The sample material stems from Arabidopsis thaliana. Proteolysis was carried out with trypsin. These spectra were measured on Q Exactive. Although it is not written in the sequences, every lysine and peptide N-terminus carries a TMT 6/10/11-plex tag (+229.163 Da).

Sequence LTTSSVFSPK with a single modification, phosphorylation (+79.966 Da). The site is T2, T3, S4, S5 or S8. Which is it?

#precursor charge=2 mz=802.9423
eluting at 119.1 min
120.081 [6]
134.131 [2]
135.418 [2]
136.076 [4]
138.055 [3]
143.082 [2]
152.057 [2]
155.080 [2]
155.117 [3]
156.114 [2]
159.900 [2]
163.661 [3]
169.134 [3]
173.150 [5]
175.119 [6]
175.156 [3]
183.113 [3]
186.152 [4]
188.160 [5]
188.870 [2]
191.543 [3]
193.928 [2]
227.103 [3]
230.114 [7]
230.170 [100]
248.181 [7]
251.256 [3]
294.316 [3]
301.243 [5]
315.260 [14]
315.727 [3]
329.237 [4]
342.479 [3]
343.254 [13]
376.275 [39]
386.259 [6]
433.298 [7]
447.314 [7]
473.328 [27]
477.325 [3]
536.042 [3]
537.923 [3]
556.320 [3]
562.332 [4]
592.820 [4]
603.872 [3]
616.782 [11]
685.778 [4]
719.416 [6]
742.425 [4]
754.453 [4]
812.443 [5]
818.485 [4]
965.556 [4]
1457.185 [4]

The ion evidence from b5 at 719.416, b6 at 818.485 and b7 at 965.556 matches a modified S8 and not a modification on S5. b5 at 719.416, b6 at 818.485 and b7 at 965.556 will fit S8 but will not fit S4. A fit to b5 at 719.416, b6 at 818.485 and b7 at 965.556 is obtained with S8 and not with T3. The modified site is S8, giving LTTSSVFS(ph)PK.

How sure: near certain, 99%
Peak identities:
- 120.081: imm(F)
- 230.170: tag ion
- 315.260: a1
- 343.254: b1
- 376.275: y1
- 473.328: y2
- 719.416: b5
- 818.485: b6
- 965.556: b7